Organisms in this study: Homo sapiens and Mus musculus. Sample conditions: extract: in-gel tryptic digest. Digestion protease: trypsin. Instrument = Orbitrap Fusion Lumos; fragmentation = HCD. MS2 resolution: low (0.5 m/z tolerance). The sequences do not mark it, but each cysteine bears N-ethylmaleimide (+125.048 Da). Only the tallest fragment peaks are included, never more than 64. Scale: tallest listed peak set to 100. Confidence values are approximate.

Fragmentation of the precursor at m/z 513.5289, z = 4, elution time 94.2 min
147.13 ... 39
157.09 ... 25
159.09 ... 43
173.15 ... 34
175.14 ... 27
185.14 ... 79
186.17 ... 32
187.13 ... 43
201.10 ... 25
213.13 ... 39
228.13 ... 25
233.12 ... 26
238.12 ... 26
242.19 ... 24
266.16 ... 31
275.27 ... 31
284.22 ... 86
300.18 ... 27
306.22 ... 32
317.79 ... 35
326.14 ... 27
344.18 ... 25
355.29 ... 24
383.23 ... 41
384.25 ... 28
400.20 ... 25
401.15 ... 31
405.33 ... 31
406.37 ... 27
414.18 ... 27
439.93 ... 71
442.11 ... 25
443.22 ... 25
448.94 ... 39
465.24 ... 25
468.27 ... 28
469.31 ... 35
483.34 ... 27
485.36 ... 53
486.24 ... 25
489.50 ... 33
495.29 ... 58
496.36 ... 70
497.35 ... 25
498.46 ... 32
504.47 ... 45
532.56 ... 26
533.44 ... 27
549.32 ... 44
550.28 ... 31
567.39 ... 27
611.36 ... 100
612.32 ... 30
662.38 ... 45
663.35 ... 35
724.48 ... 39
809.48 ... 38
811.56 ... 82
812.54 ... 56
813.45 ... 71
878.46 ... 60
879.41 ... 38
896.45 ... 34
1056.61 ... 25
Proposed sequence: [+42.0106]-VNVHGIFSVSSASLVEVHK
Confidence in the match: fairly confident
Monoisotopic mass: 2050.0847 Da
Precursor mass error: +0.9 ppm
Matched intensity: 42%
Backbone bonds with an ion: 13 of 18
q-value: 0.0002
Observed mass: 2050.086 Da
Order not fixed by the main ion series: V1-V3, H4-G5, S11-A12, V15-E16
Fragment assignments: 147.13: y1 +K | 284.22: y2 +H | 383.23: y3 +V | 611.36: y5 +VE | 306.22: y5++ | 724.48: y6 +L | 811.56: y7 +S | 485.36: y9++ +SA | 1056.61: y10 +S | 355.29: b3 +[+42.0106]-VNV | 549.32: b5 +HG | 275.27: b5++ | 662.38: b6 +I | 809.48: b7 +F | 405.33: b7++ | 896.45: b8 +S | 448.94: b8++ | 498.46: b9++ +V | 266.16: y2-H2O | 238.12: b2-H2O | 878.46: b8-H2O | 228.13: a2 | 612.32: y5 isotope | 879.41: b8-H2O isotope